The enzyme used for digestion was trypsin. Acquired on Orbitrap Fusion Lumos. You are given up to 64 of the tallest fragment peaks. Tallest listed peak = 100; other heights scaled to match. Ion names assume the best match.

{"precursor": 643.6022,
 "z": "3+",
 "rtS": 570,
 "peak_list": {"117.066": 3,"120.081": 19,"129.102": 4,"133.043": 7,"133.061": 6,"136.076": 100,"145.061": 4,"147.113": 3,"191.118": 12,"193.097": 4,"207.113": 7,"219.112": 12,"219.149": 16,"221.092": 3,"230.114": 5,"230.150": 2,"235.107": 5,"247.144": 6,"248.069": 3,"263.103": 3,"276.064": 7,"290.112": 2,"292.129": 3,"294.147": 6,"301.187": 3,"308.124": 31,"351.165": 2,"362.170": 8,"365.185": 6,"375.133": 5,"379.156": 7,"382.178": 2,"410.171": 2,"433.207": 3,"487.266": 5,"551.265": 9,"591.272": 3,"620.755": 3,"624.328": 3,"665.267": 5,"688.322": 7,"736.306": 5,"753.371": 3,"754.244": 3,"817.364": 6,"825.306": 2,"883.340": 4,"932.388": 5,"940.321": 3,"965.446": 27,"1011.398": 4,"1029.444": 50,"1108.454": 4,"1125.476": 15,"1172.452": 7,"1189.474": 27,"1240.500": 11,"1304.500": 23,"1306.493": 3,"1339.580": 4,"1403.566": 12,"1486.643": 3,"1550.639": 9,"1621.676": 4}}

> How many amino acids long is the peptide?
It contains 16 residues.

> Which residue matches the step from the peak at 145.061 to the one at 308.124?
Difference 163.063, in line with tyrosine (Y) (residue mass 163.063).

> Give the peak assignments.
147.113 -> y1, 294.147 -> y2, 365.185 -> y3, 551.265 -> y4, 688.322 -> y5, 817.364 -> y6, 932.388 -> y7, 1029.444 -> y8, 1189.474 -> y9, 1304.500 -> y10, 1403.566 -> y11, 1550.639 -> y12, 1621.676 -> y13, 145.061 -> b2, 308.124 -> b3, 129.102 -> y1-H2O, 230.150 -> y2-CH4SO, 301.187 -> y3-CH4SO, 487.266 -> y4-CH4SO, 624.328 -> y5-CH4SO, 753.371 -> y6-CH4SO, 965.446 -> y8-CH4SO, 1125.476 -> y9-CH4SO, 1172.452 -> y9-NH3, 1240.500 -> y10-CH4SO, 1339.580 -> y11-CH4SO, 1486.643 -> y12-CH4SO, 290.112 -> b3-H2O, 117.066 -> a2, 191.118 -> int. AF-CO, 193.097 -> int. GY-CO, 207.113 -> int. YA-CO, 219.112 -> int. AF, 219.149 -> int. FV-CO, 221.092 -> int. GY, 235.107 -> int. YA, 247.144 -> int. FV, 248.069 -> int. DC(cam)-CO, 276.064 -> int. DC(cam), 292.129 -> int. GYA, 362.170 -> int. FVD, 375.133 -> int. VDC(cam), 382.178 -> int. YAF, 433.207 -> int. AFVD, 665.267 -> int. PDEHW, 736.306 -> int. PDEHWA, 120.081 -> Imm-F, 133.043 -> Imm-C(cam), 136.076 -> Imm-Y

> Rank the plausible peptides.
SGYAFVDC(cam)PDEHWAM(ox)K
ID confidence: 99%
Also possible: none close

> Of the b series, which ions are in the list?
b2 and b3.

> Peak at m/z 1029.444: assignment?
The identity of the m/z 1029.444 peak is y8: the last 8 residues (PDEHWAMK), charge 1+.

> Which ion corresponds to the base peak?
The annotation at m/z 136.076 is Imm-Y, which stands for the immonium ion of tyrosine.